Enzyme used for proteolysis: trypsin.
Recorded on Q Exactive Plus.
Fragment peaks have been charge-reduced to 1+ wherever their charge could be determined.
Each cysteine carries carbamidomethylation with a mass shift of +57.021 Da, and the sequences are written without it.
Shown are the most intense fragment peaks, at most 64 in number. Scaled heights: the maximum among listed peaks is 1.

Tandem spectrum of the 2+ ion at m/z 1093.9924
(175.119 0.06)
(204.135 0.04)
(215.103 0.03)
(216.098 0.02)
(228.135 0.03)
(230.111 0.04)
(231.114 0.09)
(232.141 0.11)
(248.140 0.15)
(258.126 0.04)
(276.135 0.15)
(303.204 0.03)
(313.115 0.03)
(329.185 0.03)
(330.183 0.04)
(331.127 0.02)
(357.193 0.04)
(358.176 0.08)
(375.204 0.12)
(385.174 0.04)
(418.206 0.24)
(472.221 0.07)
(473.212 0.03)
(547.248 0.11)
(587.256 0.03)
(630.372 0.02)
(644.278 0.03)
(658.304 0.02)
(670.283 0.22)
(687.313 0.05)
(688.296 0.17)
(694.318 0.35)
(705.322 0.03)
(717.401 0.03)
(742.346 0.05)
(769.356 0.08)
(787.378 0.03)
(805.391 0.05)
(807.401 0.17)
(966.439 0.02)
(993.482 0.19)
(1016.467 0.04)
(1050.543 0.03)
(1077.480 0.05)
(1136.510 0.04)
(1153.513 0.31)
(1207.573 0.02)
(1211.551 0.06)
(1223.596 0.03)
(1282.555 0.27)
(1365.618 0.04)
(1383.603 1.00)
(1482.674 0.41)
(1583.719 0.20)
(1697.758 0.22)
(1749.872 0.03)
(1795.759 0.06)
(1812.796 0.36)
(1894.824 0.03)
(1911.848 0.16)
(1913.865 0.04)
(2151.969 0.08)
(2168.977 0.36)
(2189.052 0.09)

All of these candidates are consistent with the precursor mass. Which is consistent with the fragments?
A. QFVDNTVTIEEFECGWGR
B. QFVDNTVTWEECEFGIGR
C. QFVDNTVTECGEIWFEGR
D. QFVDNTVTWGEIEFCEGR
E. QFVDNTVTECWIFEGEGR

The answer is E. b and y ions matched: 12 for A, 12 for B, 16 for C, 12 for D and 18 for E.

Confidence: 0.99
Explained peaks: 1383.603 y11, 1482.674 y12, 1812.796 y15, 694.318 y6, 1153.513 y9, 1282.555 y10, 418.206 y4, 1697.758 y14, 1583.719 y13, 993.482 y8, 688.296 b6-NH3, 807.401 y7, 1911.848 y16, 248.140 a2, 276.135 b2, 375.204 b3, 547.248 y5, 232.141 y2, 358.176 b3-NH3, 472.221 b4-H2O, 1795.759 y15-NH3, 175.119 y1, 687.313 b6-H2O, 258.126 b2-H2O, 1016.467 b9-H2O, 357.193 b3-H2O, 1894.824 y16-NH3, 215.103 internal VD, 313.115 internal DNT-H2O, 705.322 b6, 216.098 internal NT, 331.127 internal DNT